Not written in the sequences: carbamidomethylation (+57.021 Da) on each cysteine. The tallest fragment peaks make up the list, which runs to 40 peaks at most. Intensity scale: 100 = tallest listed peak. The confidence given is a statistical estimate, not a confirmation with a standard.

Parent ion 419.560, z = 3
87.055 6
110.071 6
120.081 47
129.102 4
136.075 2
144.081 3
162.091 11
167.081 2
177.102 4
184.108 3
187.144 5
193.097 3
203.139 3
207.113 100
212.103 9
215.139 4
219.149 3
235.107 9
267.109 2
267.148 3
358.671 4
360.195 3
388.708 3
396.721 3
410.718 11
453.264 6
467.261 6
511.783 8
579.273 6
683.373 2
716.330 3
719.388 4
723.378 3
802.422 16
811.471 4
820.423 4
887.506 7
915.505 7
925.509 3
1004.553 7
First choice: SFPNKIEHTIA
P(correct): 80%
Alternatives: none of these, 20%
Marked peaks:
ion	m/z
y2	203.139
y6	683.373
y7	811.471
y8	925.509
y9++	511.783
b2	235.107
y9-H2O	1004.553
a2	207.113
int PN-CO	184.108
int TI-CO	187.144
int PN	212.103
int TI	215.139
int EH	267.109
int PNKIEH	719.388
N immonium	87.055
H immonium	110.071
F immonium	120.081

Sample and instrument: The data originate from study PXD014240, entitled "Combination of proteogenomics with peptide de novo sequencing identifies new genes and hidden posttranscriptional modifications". The analysed material came from Sordaria macrospora. Sample conditions: strain: R19027 (wild type); genotype: wild type; genome: PRJNA391581; material: mycelium; time: 7 days; medium: BMM liquid medium; method: trypsin digestion, pH 8. Proteins were cut into peptides with trypsin.